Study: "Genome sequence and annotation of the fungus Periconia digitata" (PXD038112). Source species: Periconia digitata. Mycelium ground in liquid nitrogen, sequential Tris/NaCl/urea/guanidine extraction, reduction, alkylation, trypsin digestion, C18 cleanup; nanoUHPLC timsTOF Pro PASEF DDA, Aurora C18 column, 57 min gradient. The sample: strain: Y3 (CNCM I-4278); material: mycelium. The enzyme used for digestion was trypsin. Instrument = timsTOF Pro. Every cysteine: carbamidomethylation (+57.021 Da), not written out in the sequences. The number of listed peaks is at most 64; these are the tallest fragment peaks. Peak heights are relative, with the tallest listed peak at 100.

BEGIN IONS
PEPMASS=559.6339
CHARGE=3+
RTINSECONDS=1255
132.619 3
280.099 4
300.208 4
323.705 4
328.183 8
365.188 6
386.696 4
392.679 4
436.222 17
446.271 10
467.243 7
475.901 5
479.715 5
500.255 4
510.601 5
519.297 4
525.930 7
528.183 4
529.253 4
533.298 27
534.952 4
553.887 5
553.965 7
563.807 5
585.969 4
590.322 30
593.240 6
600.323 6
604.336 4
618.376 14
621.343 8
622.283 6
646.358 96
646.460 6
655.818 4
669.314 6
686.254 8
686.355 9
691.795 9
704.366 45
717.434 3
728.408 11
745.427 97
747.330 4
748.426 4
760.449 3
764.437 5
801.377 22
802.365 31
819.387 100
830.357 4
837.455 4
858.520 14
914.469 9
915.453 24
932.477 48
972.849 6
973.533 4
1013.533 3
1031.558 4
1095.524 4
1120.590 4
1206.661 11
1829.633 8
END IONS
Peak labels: y4 = 446.271, y5 +S = 533.298, y6 +G = 590.322, y7 +N = 704.366, y8 +D = 819.387, y9 +L = 932.477, y10 +V = 1031.558, y12++ +PI = 621.343, b3 +LHN = 365.188, b4 +A = 436.222, b6 +PI = 646.358, b7 +V = 745.427, b8 +L = 858.520, b9 +D = 973.533, y7-H2O = 686.355, y8-H2O = 801.377, y8-NH3 = 802.365, y9-H2O = 914.469, y9-NH3 = 915.453, y10-H2O = 1013.533, b7-NH3 = 728.408, b11-H2O++ = 563.807, a7 = 717.434, parent-NH3+++ = 553.965, internal VLD = 328.183
Plausible peptides:
#1 LHNAPIVLDNGSGTIR (confidence 0.99)
PTMs: none; Molecular formula: C72H121N23O23; Calculated mass: 1675.9006 Da; Matched intensity: 76%; Bond coverage: 9 of 15; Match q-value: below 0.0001; Species: Periconia digitata; Neutral mass: 1675.880 Da